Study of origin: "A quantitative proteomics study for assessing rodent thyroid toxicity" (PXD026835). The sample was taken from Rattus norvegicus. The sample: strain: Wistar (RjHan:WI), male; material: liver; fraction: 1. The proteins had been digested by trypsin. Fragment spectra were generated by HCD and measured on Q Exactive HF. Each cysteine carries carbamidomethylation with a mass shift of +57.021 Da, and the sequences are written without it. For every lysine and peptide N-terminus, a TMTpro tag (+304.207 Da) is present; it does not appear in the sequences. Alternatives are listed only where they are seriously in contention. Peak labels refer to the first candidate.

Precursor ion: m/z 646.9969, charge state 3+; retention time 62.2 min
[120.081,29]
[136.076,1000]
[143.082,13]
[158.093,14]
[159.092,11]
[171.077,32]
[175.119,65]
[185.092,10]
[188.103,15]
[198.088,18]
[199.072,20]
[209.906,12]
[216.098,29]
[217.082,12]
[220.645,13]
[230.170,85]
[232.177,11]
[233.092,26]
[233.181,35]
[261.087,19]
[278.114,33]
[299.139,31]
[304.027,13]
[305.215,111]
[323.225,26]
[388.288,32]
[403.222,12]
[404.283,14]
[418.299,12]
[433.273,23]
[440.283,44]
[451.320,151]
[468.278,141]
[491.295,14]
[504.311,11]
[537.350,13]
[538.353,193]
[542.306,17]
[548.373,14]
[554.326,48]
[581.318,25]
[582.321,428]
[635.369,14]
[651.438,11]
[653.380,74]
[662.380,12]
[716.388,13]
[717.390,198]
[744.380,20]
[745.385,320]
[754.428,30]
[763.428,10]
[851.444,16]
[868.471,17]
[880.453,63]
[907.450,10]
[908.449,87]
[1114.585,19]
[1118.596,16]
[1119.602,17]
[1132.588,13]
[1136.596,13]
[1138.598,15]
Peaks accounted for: 451.320 (y1 +K), 538.353 (y2 +S), 653.380 (y3 +D), 754.428 (y4 +T), 868.471 (y5 +N), 468.278 (b1 +Y), 582.321 (b2 +N), 745.385 (b3 +Y), 908.449 (b4 +Y), 635.369 (y3-H2O), 851.444 (y5-NH3), 440.283 (a1), 554.326 (a2), 717.390 (a3), 880.453 (a4), 188.103 (int NT-CO), 198.088 (int NT-H2O), 199.072 (int TD-H2O), 216.098 (int NT), 217.082 (int TD), 278.114 (int NY), 136.076 (immonium Y), 305.215 (whole tag)
Rank 1: YNYYYNTDSK
Reliability: firm
Other contenders: nothing close
PTMs: only the fixed ones; Chemical formula: C77[13C]14H129N15[15N]4O27; Calculated monoisotopic mass: 1937.9656 Da; Mass error: +1.7 ppm; Explained intensity: 79%; Cleavages seen: 9 of 9; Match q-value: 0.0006; Protein match: IQ motif containing GTPase activating protein 2 (Iqgap2, A0A8I6AM38); Protein's organism: Rattus norvegicus; Precursor neutral mass: 1937.969 Da